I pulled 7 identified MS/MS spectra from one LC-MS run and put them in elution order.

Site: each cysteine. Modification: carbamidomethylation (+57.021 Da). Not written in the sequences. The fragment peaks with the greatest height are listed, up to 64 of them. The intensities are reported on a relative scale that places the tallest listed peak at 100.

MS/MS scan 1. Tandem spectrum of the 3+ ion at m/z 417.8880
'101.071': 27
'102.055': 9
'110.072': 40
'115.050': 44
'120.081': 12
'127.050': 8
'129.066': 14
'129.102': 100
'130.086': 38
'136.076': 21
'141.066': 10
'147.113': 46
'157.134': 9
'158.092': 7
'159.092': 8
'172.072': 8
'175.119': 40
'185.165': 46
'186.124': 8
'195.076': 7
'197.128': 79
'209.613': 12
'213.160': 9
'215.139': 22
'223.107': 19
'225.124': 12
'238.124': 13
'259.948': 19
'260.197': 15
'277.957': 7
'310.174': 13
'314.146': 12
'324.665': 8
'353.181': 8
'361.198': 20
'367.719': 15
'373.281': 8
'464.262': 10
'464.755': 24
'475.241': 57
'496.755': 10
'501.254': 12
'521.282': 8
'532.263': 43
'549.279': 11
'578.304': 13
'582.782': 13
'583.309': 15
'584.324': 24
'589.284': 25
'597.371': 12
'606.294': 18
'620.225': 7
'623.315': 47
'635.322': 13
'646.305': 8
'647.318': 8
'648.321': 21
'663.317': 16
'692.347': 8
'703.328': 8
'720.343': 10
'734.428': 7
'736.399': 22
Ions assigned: 147.113 [y1 +K], 260.197 [y2 +L], 373.281 [y3 +L], 597.371 [y5 +SH], 734.428 [y6 +H], 367.719 [y6++], 129.102 [y1-H2O], 130.086 [y1-NH3], 496.755 [y8-NH3++], 225.124 [b2-H2O], 353.181 [b3-H2O], 102.055 [a1], 215.139 [a2], 101.071 [Q immonium], 110.072 [H immonium]
Peptide matches:
- ELQM(ox)HSHLLK | 99%
Mods: oxidation on M4
Molecular formula: C54H90N16O16S
Calculated monoisotopic mass: 1250.6441 Da
Error: -1.6 ppm
Explained intensity: 29%
Species: Homo sapiens
Neutral mass: 1250.642 Da

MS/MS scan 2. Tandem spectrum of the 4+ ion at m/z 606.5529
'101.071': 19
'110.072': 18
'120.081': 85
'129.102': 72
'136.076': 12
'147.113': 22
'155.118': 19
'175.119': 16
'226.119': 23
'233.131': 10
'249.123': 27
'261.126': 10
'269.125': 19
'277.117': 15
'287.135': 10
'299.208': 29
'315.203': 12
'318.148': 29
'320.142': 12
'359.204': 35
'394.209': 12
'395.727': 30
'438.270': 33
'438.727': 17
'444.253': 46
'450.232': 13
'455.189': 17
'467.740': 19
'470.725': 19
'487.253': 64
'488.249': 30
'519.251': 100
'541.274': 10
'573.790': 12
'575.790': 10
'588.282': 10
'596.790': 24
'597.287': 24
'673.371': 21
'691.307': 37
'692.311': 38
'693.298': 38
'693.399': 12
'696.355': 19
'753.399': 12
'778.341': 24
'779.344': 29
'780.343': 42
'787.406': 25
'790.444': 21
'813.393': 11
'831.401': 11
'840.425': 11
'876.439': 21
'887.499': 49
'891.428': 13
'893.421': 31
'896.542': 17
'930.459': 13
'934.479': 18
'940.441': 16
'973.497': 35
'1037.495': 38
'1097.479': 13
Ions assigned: 175.119 [y1 +R], 696.355 [y5], 940.441 [y7 +PM(ox)], 470.725 [y7++], 1037.495 [y8 +P], 519.251 [y8++], 575.790 [y9++ +L], 893.421 [y15++], 299.208 [b3 +KVA], 840.425 [b8], 876.439 [y7-CH4SO], 438.727 [y7-CH4SO++], 973.497 [y8-CH4SO], 487.253 [y8-CH4SO++], 269.125 [internal GTQ-H2O], 287.135 [internal GTQ], 455.189 [internal PQND], 101.071 [Q immonium], 110.072 [H immonium], 120.081 [F immonium]
Peptide matches:
- KVAPQNDSFGTQLPPM(ox)HQQQR | 90%
Mods: oxidation on M16
Molecular formula: C103H163N33O33S
Calculated monoisotopic mass: 2422.1812 Da
Error: +0.5 ppm
Explained intensity: 37%
Species: Homo sapiens
Neutral mass: 2422.182 Da

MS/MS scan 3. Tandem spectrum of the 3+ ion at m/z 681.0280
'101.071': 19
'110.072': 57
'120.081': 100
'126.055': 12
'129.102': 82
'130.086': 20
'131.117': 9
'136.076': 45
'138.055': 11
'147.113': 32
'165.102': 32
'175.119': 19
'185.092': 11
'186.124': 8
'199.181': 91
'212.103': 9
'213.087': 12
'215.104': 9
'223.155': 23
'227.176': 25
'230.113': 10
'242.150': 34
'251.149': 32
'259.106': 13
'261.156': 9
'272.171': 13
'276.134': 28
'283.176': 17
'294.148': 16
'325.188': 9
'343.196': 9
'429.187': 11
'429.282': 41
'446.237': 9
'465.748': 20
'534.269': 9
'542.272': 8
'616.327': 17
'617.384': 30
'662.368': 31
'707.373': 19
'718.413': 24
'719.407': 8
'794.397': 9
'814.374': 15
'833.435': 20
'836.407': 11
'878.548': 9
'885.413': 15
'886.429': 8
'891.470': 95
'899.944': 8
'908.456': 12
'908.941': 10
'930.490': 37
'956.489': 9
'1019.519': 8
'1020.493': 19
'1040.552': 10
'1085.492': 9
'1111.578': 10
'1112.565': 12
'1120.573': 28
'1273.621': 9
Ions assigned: 147.113 [y1 +K], 429.282 [y4 +PGK], 718.413 [y7 +STT], 833.435 [y8 +D], 930.490 [y9 +P], 465.748 [y9++], 1273.621 [y13], 227.176 [b2 +LI], 1040.552 [b10], 1111.578 [b11 +A], 129.102 [y1-H2O], 130.086 [y1-NH3], 199.181 [a2], 283.176 [internal PGK], 429.187 [internal AYGH], 110.072 [H immonium], 136.076 [Y immonium]
Peptide matches:
- LIAYGHLTGNAPDSTTPGKK | 90%
Mods: none
Molecular formula: C90H145N25O29
Calculated monoisotopic mass: 2040.0640 Da
Error: -0.9 ppm
Explained intensity: 39%
Species: Homo sapiens
Neutral mass: 2040.062 Da

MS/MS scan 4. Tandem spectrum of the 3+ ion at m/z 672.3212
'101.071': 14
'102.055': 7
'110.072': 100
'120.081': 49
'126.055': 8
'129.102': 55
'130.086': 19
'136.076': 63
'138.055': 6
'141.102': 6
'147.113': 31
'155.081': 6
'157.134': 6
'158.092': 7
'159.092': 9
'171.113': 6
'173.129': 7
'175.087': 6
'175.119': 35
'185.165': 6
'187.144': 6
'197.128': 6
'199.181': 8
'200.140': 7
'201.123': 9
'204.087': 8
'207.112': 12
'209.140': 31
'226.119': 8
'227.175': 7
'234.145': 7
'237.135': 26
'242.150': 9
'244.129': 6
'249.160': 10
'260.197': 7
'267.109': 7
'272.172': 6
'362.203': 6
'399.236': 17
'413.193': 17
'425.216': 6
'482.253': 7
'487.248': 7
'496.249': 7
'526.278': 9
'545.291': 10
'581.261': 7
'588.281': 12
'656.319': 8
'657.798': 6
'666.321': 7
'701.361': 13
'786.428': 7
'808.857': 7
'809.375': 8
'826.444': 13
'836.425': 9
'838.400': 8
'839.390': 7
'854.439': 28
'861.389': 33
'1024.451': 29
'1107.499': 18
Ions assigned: 175.119 [y1 +R], 425.216 [y3 +SY], 588.281 [y4 +Y], 701.361 [y5 +L], 861.389 [y6 +C], 1024.451 [y7 +Y], 581.261 [y8++ +H], 808.857 [y13++], 399.236 [b3 +RLE], 854.439 [b8], 496.249 [b9++ +H], 657.798 [b11++ +YC], 839.390 [b14++ +LYS], 158.092 [y1-NH3], 836.425 [b8-H2O], 487.248 [b9-H2O++], 826.444 [a8], 666.321 [precursor-H2O+++], 102.055 [E immonium], 110.072 [H immonium], 136.076 [Y immonium]
Peptide matches:
- RLEPPSSSHYCLYSYR | 99%
Mods: only the fixed ones
Molecular formula: C89H131N25O27S
Calculated monoisotopic mass: 2013.9367 Da
Error: +2.5 ppm
Explained intensity: 45%
Species: Homo sapiens
Neutral mass: 2013.942 Da

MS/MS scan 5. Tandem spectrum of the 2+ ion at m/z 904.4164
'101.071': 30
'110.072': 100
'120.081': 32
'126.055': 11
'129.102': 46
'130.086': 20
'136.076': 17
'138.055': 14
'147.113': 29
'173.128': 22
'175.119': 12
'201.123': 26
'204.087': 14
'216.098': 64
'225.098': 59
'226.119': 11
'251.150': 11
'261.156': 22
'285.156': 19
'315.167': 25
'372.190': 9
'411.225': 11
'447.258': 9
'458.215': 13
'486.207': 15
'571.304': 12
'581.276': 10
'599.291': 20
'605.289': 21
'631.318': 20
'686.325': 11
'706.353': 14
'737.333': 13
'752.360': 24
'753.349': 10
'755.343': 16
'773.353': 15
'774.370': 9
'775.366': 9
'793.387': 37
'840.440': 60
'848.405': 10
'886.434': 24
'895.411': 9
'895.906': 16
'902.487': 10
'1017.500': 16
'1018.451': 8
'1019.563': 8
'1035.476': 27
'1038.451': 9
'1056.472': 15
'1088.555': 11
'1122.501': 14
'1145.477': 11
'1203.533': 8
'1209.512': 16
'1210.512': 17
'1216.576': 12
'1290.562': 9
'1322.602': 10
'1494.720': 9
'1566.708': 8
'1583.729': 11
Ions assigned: 147.113 [y1 +K], 261.156 [y2 +N], 605.289 [y5 +SQE], 752.360 [y6 +F], 1035.476 [y9 +PAD], 1122.501 [y10 +S], 1322.602 [y12 +LS], 1583.729 [y15 +GGF], 225.098 [b2 +HS], 486.207 [b5 +GGF], 599.291 [b6 +L], 686.325 [b7 +S], 773.353 [b8 +S], 1056.472 [b11 +PAD], 1203.533 [b12 +F], 1290.562 [b13 +S], 129.102 [y1-H2O], 130.086 [y1-NH3], 372.190 [y3-H2O], 1018.451 [y9-NH3], 1566.708 [y15-NH3], 581.276 [b6-H2O], 755.343 [b8-H2O], 1038.451 [b11-H2O], 458.215 [a5], 895.411 [precursor-H2O++], 895.906 [precursor-NH3++], 173.128 [internal LS-CO], 201.123 [internal LS], 216.098 [internal SQ], 101.071 [Q immonium], 110.072 [H immonium], 120.081 [F immonium]
Peptide matches:
- HSGGFLSSPADFSQENK | 99%
Mods: none
Molecular formula: C78H114N22O28
Calculated monoisotopic mass: 1806.8173 Da
Error: +0.5 ppm
Explained intensity: 61%
Species: Homo sapiens
Neutral mass: 1806.818 Da

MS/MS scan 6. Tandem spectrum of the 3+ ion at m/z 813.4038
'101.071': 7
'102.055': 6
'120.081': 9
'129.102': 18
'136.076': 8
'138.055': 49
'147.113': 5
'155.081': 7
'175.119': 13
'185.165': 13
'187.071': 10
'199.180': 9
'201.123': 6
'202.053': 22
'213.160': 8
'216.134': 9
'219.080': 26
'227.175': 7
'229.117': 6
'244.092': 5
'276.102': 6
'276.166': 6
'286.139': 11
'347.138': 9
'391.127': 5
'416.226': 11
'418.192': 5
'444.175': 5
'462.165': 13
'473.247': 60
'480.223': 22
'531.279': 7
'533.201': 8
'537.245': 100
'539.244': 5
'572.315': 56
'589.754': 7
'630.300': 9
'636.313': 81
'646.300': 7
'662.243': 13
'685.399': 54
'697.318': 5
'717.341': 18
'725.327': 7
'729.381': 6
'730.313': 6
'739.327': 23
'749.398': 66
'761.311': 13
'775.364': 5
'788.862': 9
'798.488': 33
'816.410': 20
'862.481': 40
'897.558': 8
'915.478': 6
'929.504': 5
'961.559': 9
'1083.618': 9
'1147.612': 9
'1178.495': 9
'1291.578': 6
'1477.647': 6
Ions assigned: 175.119 [y1 +R], 276.166 [y2 +T], 480.223 [y4 +GM(ox)], 537.245 [y5 +G], 636.313 [y6 +V], 749.398 [y7 +L], 862.481 [y8 +I], 961.559 [y9 +V], 1147.612 [y11 +GE], 219.080 [b2 +AM(ox)], 347.138 [b3 +Q], 462.165 [b4 +D], 533.201 [b5 +A], 662.243 [b6 +E], 761.311 [b7 +V], 1178.495 [b11], 589.754 [b11++], 1291.578 [b12 +I], 646.300 [b12++], 1477.647 [b14 +GE], 739.327 [b14++], 788.862 [b15++ +V], 416.226 [y4-CH4SO], 473.247 [y5-CH4SO], 572.315 [y6-CH4SO], 685.399 [y7-CH4SO], 798.488 [y8-CH4SO], 1083.618 [y11-CH4SO], 155.081 [b2-CH4SO], 697.318 [b7-CH4SO], 185.165 [internal VI-CO], 187.071 [internal DA], 199.180 [internal IL-CO], 201.123 [internal EV-CO], 213.160 [internal VI], 216.134 [internal SK], 227.175 [internal IL], 229.117 [internal EV], 244.092 [internal QD], 276.102 [internal M(ox)Q], 286.139 [internal DIG], 391.127 [internal M(ox)QD], 418.192 [internal SKSD], 444.175 [internal QDAE], 101.071 [Q immonium], 102.055 [E immonium]
Peptide matches:
- AM(ox)QDAEVSKSDIGEVILVGGM(ox)TR | 99%
Mods: oxidation on M2 and oxidation on M21
Molecular formula: C100H172N28O38S2
Calculated monoisotopic mass: 2437.1829 Da
Error: +2.7 ppm
Explained intensity: 80%
Species: Homo sapiens
Neutral mass: 2437.190 Da

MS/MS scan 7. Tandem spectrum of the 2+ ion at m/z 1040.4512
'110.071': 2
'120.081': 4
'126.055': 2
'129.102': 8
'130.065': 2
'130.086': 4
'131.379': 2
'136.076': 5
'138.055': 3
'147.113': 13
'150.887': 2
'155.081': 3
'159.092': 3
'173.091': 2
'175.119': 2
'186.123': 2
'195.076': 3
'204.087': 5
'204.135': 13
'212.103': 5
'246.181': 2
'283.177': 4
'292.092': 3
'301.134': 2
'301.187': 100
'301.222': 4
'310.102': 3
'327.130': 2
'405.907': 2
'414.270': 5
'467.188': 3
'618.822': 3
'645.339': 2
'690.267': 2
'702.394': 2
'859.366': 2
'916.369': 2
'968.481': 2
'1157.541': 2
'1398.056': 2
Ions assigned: 147.113 [y1 +K], 204.135 [y2 +G], 301.187 [y3 +P], 414.270 [y4 +I], 645.339 [y6 +CA], 212.103 [b2 +NP], 327.130 [b3 +D], 859.366 [b8], 129.102 [y1-H2O], 130.086 [y1-NH3], 186.123 [y2-H2O], 283.177 [y3-H2O], 1157.541 [y10-CH4SO], 195.076 [b2-NH3], 310.102 [b3-NH3], 467.188 [b5-H2O], 155.081 [internal PG], 159.092 [W immonium]
Peptide matches:
- NPDGTM(ox)NLM(ox)NWECAIPGK | 90%
Mods: oxidation on M6 and oxidation on M9
Molecular formula: C86H134N24O30S3
Calculated monoisotopic mass: 2078.8860 Da
Error: +0.9 ppm
Explained intensity: 76%
Species: Homo sapiens
Neutral mass: 2078.888 Da

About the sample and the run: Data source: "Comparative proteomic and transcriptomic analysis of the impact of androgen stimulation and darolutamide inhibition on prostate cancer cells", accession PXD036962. Species: Homo sapiens. Experimental condition: strain: VCaP; material: prostate cancer cell line. Digestion: trypsin. Fragmentation by HCD; spectra measured on Q Exactive Plus.